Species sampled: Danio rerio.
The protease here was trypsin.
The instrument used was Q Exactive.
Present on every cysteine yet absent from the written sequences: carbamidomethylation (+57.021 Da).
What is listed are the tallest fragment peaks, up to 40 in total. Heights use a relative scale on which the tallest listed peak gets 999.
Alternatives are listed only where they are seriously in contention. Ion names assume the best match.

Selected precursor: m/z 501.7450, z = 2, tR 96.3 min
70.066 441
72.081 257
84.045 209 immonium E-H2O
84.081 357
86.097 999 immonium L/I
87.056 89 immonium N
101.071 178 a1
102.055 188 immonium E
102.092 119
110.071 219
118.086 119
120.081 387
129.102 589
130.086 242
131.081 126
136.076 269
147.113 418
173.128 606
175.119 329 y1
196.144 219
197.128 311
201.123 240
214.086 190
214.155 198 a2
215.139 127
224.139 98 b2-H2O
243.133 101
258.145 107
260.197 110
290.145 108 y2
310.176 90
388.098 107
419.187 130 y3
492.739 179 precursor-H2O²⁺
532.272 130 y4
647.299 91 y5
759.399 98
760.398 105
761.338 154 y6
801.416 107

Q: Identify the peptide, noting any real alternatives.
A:
  QLNDIEDR: 99%

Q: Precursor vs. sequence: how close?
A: m/z (calc) = 501.7462; error = -2.3 ppm.

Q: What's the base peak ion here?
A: For m/z 86.097, the assignment is immonium L/I: the immonium ion of leucine or isoleucine.

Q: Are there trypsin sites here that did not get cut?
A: No, none.

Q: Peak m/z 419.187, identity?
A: What appears at m/z 419.187 is y3, namely the last 3 residues (EDR), charge 1+.